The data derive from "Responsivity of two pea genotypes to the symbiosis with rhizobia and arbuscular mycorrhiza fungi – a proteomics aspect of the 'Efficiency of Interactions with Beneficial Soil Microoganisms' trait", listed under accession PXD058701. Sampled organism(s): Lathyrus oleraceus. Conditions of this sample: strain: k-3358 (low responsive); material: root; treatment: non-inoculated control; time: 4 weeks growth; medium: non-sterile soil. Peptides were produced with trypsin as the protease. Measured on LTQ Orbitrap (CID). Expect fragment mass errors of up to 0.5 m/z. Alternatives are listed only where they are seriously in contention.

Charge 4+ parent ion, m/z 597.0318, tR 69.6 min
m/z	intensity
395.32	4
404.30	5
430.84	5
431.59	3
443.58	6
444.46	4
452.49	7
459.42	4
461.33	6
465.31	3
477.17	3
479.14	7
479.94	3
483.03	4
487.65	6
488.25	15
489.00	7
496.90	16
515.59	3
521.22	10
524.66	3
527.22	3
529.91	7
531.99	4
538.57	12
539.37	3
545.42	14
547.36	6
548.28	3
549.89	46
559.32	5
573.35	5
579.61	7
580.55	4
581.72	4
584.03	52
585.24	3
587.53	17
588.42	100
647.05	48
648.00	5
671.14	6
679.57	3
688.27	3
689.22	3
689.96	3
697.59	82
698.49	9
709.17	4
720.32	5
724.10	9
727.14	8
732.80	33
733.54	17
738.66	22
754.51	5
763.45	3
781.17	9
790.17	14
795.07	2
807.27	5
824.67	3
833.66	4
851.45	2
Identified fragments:
| m/z | ion |
|---|---|
| 496.90 | b9++ |
| 538.57 | b10-H2O++ or b10-NH3++ |
| 587.53 | y10-H2O++ |
| 647.05 | y11++ |
| 697.59 | y12++ |
| 720.32 | b6+ |
| 724.10 | y13-H2O++ |
| 732.80 | y13++ |
| 738.66 | y19+++ |
| 790.17 | y14++ |
| 807.27 | b7+ |
Suggested sequence: GDFRDESNATTESDIEETLKK 99%
Modifications: none | Formula: C98H157N27O42 | Theoretical neutral mass: 2384.0979 Da | Intensity explained: 36% | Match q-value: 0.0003 | Neutral mass: 2384.098 Da | Residues whose order the peaks leave open: G1-D2, F3-E6, T11-K21